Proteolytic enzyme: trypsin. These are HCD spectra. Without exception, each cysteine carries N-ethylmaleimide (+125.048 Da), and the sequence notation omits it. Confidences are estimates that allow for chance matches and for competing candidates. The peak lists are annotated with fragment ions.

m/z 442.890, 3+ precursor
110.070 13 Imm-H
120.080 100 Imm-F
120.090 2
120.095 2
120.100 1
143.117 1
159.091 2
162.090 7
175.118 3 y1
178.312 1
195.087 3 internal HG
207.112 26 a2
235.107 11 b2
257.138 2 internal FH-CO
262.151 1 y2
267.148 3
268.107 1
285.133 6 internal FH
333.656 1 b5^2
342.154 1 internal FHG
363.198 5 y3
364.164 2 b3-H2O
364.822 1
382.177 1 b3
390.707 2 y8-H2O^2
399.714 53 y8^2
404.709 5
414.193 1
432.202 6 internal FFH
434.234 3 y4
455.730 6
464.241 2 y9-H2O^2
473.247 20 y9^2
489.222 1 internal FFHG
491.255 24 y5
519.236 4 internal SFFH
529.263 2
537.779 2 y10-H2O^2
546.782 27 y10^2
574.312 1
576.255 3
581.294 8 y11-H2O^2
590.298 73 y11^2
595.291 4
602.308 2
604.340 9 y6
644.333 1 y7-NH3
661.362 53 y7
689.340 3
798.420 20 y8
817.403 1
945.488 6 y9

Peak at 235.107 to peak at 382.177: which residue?
With a residue mass of 147.068, phenylalanine (F) matches the gap of 147.070.

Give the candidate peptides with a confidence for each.
FSFFHGLGATSR (secure, 99%)

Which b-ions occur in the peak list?
b2, b3 and b5.

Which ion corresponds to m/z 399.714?
m/z 399.714 is labelled y8^2, which refers to the last 8 residues (HGLGATSR), charge 2+.

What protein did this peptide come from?
protein-ribulosamine 3-kinase (Rt10032_c03g1719, A0A511KBJ1, Rhodotorula toruloides), residues 354 to 365 (shared; other genes: 2).